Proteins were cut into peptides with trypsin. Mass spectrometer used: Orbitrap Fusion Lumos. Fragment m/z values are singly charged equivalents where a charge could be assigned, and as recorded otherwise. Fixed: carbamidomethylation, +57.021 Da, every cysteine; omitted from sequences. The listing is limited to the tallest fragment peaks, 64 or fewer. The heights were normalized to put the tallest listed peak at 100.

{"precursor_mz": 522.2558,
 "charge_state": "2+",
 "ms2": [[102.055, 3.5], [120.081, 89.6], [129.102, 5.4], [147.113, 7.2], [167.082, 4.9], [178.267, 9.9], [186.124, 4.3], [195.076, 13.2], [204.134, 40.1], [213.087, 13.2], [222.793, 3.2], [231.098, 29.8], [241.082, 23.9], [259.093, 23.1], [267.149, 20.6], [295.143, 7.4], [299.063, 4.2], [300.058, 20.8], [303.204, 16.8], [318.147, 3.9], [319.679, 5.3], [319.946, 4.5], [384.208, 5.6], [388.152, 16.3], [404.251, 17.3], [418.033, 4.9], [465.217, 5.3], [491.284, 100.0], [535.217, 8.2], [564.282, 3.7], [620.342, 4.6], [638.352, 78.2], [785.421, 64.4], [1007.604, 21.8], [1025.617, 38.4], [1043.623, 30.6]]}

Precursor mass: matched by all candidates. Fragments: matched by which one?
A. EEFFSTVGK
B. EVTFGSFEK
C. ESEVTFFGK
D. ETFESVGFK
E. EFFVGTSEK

A
Compare the matched b and y ions: 9 for A, 1 for B, 2 for C, 2 for D and 2 for E.

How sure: 99%
Peak labels: y1 at 147.113 | y2 at 204.134 | y3 at 303.204 | y4 at 404.251 | y5 at 491.284 | y6 at 638.352 | y6++ at 319.679 | y7 at 785.421 | b2 at 259.093 | y1-H2O at 129.102 | y2-H2O at 186.124 | y6-H2O at 620.342 | y7-H2O++ at 384.208 | b2-H2O at 241.082 | b3-H2O at 388.152 | b4-H2O at 535.217 | a1 at 102.055 | a2 at 231.098 | internal FF-CO at 267.149 | internal FF at 295.143 | Imm-F at 120.081